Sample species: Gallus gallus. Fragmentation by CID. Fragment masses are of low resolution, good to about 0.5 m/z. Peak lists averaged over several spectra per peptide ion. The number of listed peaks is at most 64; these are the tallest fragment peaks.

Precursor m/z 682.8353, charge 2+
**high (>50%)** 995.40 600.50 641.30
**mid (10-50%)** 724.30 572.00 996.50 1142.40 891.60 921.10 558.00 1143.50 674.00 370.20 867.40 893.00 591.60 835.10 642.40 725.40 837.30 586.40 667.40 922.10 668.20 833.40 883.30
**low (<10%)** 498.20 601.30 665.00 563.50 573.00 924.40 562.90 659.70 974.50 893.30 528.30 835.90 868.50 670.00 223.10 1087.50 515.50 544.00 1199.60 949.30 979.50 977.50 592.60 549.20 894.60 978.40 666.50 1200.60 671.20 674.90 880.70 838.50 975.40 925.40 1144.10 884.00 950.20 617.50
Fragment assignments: b9 = 995.40, b11^2 = 600.50, b5 = 641.30, y7 = 724.30, b10^2 = 572.00, b9 isotope = 996.50, b10 = 1142.40, b10 isotope = 1143.50, prec-H2O^2 = 674.00, y3 = 370.20, b7 = 867.40, b5 isotope = 642.40, y7 isotope = 725.40, y8 = 837.30, y5 = 498.20, b8 = 924.40, y9 = 974.50, b4 = 528.30, b7 isotope = 868.50, y2 = 223.10, y10 = 1087.50, b11 = 1199.60, b9-H2O = 977.50, b11 isotope = 1200.60, y9 isotope = 975.40, b8 isotope = 925.40
Candidate: YNIHLPEGAFGF
Est. probability: 99%
Protein: Ovostatin (P20740)
Protein positions: 1328-1339
Species: Gallus gallus
Order not shown by the fragments: Y1-N2, P6-E7